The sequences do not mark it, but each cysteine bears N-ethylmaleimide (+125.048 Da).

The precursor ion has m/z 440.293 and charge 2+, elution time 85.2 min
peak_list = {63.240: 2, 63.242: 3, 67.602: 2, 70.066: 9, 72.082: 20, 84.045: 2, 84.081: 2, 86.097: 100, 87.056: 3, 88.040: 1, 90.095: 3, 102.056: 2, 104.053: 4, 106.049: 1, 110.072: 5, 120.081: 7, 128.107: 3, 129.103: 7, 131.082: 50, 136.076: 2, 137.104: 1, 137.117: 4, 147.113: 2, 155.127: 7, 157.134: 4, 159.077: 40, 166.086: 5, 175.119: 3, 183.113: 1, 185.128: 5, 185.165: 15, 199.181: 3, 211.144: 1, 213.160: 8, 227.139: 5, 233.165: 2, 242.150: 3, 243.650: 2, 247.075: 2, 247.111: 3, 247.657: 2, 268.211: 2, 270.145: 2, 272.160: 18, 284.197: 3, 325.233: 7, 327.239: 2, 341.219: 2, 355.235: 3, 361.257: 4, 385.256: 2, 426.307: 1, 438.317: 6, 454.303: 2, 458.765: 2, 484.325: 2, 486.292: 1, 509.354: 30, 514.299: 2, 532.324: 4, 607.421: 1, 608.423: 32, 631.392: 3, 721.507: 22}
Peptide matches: {"SALVALGLK[+8.0142]": "confident"}
Elemental formula: C34[13C]6H74N8[15N]2O11
Matched intensity: 77%
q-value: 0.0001
Protein's organism: Drosophila melanogaster
Neutral mass: 878.571 Da
Residues the ladder does not order: S1-A2
Peak annotations:
155.127,y1
268.211,y2
325.233,y3
438.317,y4
509.354,y5
608.423,y6
721.507,y7
361.257,y7²⁺
159.077,b2
272.160,b3
137.117,y1-H2O
131.082,a2
157.134,int(AL-CO)
185.128,int(AL)
185.165,int(LV-CO)
213.160,int(LV)
242.150,int(ALG)
284.197,int(ALV)
341.219,int(VALG)
355.235,int(ALVA)
72.082,Imm-V
86.097,Imm-L/I

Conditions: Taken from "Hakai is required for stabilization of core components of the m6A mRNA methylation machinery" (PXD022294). The sample is from Drosophila melanogaster. Experimental condition: strain: S2R+; material: cells; silac mix: Hakai knockdown (heavy) vs lacZ control knockdown (light), forward. Protein cleavage by trypsin. MS2 spectra: HCD, acquired on Q Exactive Plus.